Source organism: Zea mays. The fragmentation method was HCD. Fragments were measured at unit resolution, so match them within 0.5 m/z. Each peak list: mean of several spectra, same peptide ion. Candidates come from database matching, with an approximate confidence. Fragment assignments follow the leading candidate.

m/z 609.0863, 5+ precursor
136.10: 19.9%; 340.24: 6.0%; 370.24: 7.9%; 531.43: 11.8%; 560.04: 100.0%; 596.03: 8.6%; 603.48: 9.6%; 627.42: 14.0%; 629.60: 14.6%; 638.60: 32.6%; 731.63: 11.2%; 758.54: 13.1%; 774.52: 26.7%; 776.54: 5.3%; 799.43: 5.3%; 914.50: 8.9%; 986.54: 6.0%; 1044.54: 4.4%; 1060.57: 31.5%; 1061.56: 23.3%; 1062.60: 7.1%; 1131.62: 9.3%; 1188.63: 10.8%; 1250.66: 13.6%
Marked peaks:
774.52  y6
1060.57  y9
1131.62  y10
1188.63  y11
638.60  y12++
731.63  y14++
627.42  b5
986.54  y8-NH3
136.10  immonium Y
1061.56  y9 M+1
Possible sequences:
1) HNIDFVAHDSLPYADASGAGNDVYEHVK (90%)
Modified residues: none
Molecular formula: C134H193N37O45
Calculated monoisotopic mass: 3040.3951 Da
Cleavages seen: 7 of 27
Stretches of unproven order: H1-F5, V6-A14, D15-A16, G20-D22, V23-K28